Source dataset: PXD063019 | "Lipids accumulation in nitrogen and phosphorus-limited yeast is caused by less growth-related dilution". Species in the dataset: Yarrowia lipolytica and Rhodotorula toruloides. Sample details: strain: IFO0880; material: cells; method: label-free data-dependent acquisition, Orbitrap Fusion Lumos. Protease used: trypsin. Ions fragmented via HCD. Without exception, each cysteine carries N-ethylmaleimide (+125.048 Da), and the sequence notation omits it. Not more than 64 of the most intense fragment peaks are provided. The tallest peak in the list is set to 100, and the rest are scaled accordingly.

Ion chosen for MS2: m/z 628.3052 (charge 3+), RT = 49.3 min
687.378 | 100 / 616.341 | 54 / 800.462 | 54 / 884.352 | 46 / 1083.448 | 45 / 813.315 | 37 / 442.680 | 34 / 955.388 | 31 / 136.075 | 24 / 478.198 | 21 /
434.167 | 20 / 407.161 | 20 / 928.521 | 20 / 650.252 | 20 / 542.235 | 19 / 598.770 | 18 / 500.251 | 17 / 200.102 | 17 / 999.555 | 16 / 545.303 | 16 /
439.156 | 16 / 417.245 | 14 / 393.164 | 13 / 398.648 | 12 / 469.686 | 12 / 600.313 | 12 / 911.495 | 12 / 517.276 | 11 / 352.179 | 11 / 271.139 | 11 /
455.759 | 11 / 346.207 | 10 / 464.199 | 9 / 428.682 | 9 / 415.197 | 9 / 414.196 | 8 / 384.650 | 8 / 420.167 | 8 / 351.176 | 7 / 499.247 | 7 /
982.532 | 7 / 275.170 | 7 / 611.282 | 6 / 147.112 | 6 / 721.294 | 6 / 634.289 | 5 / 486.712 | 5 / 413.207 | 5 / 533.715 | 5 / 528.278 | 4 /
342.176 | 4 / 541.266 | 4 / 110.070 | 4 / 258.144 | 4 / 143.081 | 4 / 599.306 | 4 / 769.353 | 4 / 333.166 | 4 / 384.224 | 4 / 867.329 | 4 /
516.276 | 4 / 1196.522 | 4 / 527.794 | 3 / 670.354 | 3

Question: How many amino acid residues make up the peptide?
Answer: It contains 18 residues.

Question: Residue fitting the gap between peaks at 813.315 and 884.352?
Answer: A gap of 71.037 fits alanine (A), residue mass 71.037.

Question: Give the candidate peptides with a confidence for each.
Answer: DAHDPNYAAQLAAQAAQK
P(correct): 99%

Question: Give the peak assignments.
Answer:
* 147.112 = y(1)
* 275.170 = y(2)
* 346.207 = y(3)
* 417.245 = y(4)
* 545.303 = y(5)
* 616.341 = y(6)
* 687.378 = y(7)
* 800.462 = y(8)
* 928.521 = y(9)
* 999.555 = y(10)
* 439.156 = b(4)
* 650.252 = b(6)
* 813.315 = b(7)
* 407.161 = b(7)(2+)
* 884.352 = b(8)
* 442.680 = b(8)(2+)
* 955.388 = b(9)
* 478.198 = b(9)(2+)
* 1083.448 = b(10)
* 1196.522 = b(11)
* 598.770 = b(11)(2+)
* 634.289 = b(12)(2+)
* 769.353 = b(15)(2+)
* 258.144 = y(2)-NH3
* 528.278 = y(5)-NH3
* 670.354 = y(7)-NH3
* 911.495 = y(9)-NH3
* 982.532 = y(10)-NH3
* 398.648 = b(7)-NH3(2+)
* 867.329 = b(8)-NH3
* 434.167 = b(8)-NH3(2+)
* 469.686 = b(9)-NH3(2+)
* 533.715 = b(10)-NH3(2+)
* 143.081 = int AA
* 200.102 = int AQ
* 271.139 = int AAQ
* 342.176 = int AAQA
* 384.224 = int AAQL
* 110.070 = immonium H
* 136.075 = immonium Y